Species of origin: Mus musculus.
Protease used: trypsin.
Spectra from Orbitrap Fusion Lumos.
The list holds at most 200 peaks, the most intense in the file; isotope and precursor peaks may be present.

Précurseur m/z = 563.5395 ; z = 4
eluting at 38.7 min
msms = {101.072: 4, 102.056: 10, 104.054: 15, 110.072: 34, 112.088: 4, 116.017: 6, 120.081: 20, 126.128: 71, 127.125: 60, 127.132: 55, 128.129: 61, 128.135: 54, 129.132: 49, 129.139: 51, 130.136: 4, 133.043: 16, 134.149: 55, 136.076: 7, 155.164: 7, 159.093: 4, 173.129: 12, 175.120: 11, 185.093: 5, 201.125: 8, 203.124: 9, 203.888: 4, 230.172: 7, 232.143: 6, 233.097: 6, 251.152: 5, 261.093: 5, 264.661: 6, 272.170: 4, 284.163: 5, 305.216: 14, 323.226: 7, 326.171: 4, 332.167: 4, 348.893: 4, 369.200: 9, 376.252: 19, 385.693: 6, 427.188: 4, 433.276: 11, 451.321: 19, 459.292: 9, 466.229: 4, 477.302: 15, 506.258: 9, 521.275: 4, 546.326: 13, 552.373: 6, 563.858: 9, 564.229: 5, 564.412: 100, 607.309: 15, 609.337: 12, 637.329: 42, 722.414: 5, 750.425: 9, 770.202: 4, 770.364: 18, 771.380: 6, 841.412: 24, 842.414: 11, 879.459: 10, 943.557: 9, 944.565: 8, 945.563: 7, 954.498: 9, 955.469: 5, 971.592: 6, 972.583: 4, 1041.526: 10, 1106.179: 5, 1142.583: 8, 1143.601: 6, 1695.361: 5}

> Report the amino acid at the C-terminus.
Arginine, written R.

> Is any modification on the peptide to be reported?
Yes, this peptide has a TMTpro tag on the N-terminus and carbamidomethylation on C3.

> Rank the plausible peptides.
#1 (+304.21)-ATC(+57.02)IEMVTSLAYTHHGR, probability 99%

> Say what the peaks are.
102.056,Imm-E
104.054,Imm-M
110.072,Imm-H
112.088,Imm-R-NH3
126.128,reporter ion
127.125,reporter ion
127.132,reporter ion
128.129,reporter ion
128.135,reporter ion
129.132,reporter ion
129.139,reporter ion
130.136,reporter ion
133.043,Imm-C(cam)
134.149,reporter ion
136.076,Imm-Y
173.129,int. VT-CO
175.120,y1
201.125,int. VT
232.143,y2
233.097,int. EM-CO
261.093,int. EM
305.216,cleaved tag
332.167,int. MVT
369.200,y3
376.252,b1
385.693,y6^2+
459.292,b2-H2O
477.302,b2
506.258,y4
521.275,y9^2+
607.309,y5
609.337,a3
637.329,b3
750.425,b4
770.364,y6
841.412,y7
842.414,y7 isotope
879.459,b5
954.498,y8
1041.526,y9
1142.583,y10

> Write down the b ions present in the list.
b1, b2, b3, b4 and b5.

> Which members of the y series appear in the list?
y1, y2, y3, y4, y5, y6, y7, y8, y9 and y10.

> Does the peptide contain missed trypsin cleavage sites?
The peptide contains none.

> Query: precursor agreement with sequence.
Error in ppm: +3.5 (calculated m/z 563.5375).